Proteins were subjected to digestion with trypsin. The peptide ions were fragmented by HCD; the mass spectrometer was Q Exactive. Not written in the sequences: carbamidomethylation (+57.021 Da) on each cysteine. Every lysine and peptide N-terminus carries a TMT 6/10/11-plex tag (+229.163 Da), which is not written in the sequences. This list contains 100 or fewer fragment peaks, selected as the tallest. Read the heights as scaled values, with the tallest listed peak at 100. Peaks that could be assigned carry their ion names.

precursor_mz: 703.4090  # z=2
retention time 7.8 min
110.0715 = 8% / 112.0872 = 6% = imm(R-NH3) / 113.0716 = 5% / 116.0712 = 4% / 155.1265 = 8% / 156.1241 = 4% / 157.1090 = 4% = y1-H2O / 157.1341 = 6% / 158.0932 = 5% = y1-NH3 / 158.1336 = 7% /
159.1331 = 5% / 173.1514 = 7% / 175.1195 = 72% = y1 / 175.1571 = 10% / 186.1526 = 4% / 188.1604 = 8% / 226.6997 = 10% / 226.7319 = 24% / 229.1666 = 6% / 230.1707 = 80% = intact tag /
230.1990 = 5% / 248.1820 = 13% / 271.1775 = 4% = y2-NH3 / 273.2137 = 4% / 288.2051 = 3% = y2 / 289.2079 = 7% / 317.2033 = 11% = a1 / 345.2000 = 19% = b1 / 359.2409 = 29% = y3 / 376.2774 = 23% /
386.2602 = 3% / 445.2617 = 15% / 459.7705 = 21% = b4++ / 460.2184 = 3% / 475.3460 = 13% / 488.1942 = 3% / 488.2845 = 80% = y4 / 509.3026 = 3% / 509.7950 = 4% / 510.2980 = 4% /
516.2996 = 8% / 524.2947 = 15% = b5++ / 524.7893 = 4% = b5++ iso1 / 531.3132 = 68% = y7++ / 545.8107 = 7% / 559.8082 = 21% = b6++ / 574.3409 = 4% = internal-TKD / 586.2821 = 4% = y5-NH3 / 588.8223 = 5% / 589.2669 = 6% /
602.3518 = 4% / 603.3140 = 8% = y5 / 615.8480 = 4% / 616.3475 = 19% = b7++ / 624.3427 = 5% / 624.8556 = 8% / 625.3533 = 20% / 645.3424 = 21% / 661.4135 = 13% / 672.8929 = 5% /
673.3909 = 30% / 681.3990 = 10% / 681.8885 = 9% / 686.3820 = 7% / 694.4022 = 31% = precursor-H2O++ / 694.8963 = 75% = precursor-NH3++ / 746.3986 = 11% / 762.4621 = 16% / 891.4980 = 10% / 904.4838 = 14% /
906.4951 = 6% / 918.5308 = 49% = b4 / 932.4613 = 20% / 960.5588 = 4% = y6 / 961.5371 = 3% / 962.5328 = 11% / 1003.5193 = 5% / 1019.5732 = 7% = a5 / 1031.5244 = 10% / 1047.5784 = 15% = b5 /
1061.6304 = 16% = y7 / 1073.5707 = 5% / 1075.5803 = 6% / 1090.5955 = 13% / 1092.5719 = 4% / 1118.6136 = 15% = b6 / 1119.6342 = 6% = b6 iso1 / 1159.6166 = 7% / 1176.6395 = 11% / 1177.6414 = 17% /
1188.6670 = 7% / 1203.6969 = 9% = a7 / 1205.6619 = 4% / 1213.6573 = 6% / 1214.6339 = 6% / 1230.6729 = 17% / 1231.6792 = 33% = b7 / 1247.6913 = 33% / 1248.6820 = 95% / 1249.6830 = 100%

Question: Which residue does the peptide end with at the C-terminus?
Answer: Arginine, symbol R.

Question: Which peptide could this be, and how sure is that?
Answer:
1. DTKDEALR 90%

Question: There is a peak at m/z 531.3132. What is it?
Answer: Identity of m/z 531.3132: y7++ - the last 7 residues (TKDEALR), charge 2+.